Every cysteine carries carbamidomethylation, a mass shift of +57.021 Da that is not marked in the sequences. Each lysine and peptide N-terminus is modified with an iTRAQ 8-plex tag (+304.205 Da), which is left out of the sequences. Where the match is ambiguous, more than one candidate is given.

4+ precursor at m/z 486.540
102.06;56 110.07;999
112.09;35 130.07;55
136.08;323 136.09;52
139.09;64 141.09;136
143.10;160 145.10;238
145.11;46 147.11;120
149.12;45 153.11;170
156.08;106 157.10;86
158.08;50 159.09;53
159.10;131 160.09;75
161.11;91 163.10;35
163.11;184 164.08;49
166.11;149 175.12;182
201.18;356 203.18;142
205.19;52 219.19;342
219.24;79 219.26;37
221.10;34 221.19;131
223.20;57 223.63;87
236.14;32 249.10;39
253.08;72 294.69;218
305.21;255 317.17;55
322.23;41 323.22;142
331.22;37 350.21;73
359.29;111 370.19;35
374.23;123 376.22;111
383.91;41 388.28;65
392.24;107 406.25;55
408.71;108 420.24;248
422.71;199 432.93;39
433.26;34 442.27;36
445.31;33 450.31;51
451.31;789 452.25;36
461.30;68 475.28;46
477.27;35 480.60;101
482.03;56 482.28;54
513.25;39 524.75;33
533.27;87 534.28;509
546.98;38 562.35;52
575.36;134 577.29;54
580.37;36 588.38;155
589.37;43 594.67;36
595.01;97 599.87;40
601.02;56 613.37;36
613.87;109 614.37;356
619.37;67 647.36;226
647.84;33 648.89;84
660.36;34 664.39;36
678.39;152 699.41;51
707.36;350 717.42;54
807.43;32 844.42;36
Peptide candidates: {"DNIFKEHK": 0.99}
PTMs: only the fixed ones
Elemental formula: C67[13C]21H143N22[15N]3O23
Theoretical neutral mass: 1942.1404 Da
Residues the ladder does not order: none
Assigned peaks: 451.31 = y1; 588.38 = y2; 294.69 = y2++; 717.42 = y3; 575.36 = y4++; 383.91 = y4+++; 648.89 = y5++; 432.93 = y5+++; 420.24 = b1; 534.28 = b2; 647.36 = b3; 613.87 = b5++; 678.39 = b6++; 699.41 = y3-H2O; 350.21 = y3-H2O++; 392.24 = a1; 619.37 = a3; 482.03 = precursor-H2O++++; 482.28 = precursor-NH3++++; 102.06 = imm. E; 110.07 = imm. H

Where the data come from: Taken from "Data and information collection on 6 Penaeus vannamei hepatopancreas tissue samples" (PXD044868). The sample was sourced from Penaeus vannamei. Experimental condition: material: hepatopancreas; treatment: white spot syndrome virus infection; time: 12 h post infection. Cleaved with trypsin. Instrument used: Q Exactive HF.